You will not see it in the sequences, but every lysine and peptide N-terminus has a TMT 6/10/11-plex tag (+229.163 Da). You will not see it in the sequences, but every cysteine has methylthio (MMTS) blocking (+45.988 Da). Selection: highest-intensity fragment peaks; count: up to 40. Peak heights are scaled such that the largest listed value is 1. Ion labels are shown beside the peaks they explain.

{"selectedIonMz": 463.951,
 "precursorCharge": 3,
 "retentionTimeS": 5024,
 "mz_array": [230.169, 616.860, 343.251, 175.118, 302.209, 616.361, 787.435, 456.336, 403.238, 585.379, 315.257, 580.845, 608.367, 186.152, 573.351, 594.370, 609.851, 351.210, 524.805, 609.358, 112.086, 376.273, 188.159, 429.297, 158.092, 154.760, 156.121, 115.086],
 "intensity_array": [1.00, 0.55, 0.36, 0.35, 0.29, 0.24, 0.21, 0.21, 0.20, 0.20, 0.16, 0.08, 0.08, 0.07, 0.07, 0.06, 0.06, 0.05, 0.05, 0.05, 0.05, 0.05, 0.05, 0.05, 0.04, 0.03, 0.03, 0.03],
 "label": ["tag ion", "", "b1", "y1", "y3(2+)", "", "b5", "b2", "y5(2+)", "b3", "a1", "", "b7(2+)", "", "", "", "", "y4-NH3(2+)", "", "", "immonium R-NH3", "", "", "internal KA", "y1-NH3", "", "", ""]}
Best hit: LLESDKAR 0.95
Modifications: only the fixed ones
Chemical formula: C55[13C]8H110N14[15N]2O18
Explained intensity: 70%
Cleavages seen: 5 of 7
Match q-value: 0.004
Measured neutral mass: 1388.831 Da
Stretches of unproven order: S4-D5, K6-A7

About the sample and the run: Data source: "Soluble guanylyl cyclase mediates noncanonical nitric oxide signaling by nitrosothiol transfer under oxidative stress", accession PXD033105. Organisms in this study: Mus musculus and Rattus norvegicus. Protease for the digest: trypsin. Instrument used: Q Exactive HF.